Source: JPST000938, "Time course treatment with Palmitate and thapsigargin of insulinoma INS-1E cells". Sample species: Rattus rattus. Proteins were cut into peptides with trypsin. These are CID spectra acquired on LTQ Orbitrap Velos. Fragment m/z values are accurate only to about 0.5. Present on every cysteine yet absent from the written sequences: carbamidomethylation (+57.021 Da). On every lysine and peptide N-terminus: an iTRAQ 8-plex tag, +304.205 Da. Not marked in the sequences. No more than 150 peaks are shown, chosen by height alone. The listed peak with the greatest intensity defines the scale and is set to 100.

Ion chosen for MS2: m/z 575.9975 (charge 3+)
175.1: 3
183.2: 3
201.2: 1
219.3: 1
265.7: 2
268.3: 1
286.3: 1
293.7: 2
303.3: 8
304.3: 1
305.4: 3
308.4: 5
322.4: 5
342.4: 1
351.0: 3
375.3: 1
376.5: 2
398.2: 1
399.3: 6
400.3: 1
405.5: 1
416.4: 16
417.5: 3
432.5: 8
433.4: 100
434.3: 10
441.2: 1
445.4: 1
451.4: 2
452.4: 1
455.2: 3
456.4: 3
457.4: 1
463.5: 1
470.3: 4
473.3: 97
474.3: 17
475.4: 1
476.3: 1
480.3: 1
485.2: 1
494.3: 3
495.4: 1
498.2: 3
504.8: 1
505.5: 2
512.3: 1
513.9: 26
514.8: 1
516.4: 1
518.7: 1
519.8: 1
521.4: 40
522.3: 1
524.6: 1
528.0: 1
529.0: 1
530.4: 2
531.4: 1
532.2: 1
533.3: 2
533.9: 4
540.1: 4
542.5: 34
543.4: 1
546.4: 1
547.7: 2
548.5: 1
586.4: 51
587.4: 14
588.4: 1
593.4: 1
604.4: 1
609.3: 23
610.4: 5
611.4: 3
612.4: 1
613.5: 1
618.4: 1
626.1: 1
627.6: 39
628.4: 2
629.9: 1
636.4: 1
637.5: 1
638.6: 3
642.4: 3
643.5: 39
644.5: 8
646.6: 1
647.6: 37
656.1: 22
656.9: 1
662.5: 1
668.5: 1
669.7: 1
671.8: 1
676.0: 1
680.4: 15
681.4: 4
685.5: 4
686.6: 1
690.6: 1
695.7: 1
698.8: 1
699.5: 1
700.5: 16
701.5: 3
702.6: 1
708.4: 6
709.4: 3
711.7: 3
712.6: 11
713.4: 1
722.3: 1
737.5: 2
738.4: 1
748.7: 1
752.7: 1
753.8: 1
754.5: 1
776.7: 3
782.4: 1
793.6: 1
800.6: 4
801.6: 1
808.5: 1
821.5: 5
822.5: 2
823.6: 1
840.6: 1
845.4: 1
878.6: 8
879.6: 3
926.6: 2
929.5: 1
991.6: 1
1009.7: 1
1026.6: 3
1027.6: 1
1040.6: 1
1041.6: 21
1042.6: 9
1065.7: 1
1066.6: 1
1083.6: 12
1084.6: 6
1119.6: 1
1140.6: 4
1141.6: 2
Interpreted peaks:
m/z 175.1: y(1)
m/z 303.3: y(2)
m/z 416.4: y(3)
m/z 473.3: y(4)
m/z 586.4: y(5)
m/z 685.5: y(6)
m/z 800.6: y(7)
m/z 1026.6: y(9)
m/z 513.9: y(9)++
m/z 1083.6: y(10)
m/z 542.5: y(10)++
m/z 647.6: y(12)++
m/z 433.4: b(1)
m/z 643.5: b(3)
m/z 700.5: b(4)
m/z 1041.6: b(7)
m/z 521.4: b(7)++
m/z 1140.6: b(8)
m/z 627.6: b(9)++
m/z 656.1: b(10)++
m/z 712.6: b(11)++
m/z 776.7: b(12)++
m/z 417.5: y(3) isotope
m/z 434.3: b(1) isotope
m/z 474.3: y(4) isotope
m/z 587.4: y(5) isotope
m/z 644.5: b(3) isotope
m/z 686.6: y(6) isotope
m/z 701.5: b(4) isotope
m/z 801.6: y(7) isotope
m/z 1027.6: y(9) isotope
m/z 1042.6: b(7) isotope
m/z 1084.6: y(10) isotope
m/z 1141.6: b(8) isotope
Sequences that fit: {"QPIGPEDVLGLQR": "almost certain, 99%"}
PTMs: only the fixed ones
Mass error: -1.2 ppm
Intensity explained: 74%
Bonds covered: 10 of 12
Source protein: Protein unc-119 homolog A (Unc119, Q62885)
Position in protein: 58-70
Stretches of unproven order: P2-I3, P5-E6